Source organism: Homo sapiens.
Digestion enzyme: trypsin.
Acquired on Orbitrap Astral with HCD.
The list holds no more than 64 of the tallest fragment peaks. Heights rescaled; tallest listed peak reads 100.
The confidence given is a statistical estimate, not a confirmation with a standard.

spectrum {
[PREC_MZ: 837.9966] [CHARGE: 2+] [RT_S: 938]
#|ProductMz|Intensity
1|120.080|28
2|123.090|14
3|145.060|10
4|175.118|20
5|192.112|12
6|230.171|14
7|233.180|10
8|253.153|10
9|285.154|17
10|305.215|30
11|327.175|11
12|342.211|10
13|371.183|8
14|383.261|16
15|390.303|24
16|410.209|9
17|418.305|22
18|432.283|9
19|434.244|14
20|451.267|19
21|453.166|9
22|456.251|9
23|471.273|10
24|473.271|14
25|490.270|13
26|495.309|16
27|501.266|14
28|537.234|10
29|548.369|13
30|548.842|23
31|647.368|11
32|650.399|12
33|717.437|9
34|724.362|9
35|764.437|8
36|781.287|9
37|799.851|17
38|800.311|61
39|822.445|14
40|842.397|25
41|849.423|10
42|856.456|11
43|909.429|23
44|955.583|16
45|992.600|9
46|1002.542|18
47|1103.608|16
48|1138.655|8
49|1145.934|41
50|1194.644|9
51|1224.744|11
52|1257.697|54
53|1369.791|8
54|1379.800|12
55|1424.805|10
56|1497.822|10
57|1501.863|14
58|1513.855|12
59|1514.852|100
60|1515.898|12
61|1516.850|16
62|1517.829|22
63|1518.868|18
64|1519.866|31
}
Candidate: [TMTpro]-LGVVYFLQYIR
ID confidence: 90%
Next best: none
Mods: a TMTpro tag on the N-terminus
Chemical formula: C76[13C]7H128N16[15N]2O18
Theoretical neutral mass: 1673.9830 Da
Intensity explained: 25%
Backbone bonds with an ion: 4 of 10
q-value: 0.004
Protein's organism: Homo sapiens
Measured neutral mass: 1673.979 Da
Stretches of unproven order: G2-V4, Y5-Q8, Y9-I10
Peak assignments: F immonium = 120.080, y1+ = 175.118, intact tag = 305.215, a1+ = 390.303, internal-VYF = 410.209, b1+ = 418.305, y3-NH3+ = 434.244, y3+ = 451.267, y6-NH3+ = 822.445, y7+ = 1002.542, b8+ = 1224.744, y10+ = 1257.697, b9-H2O+ = 1369.791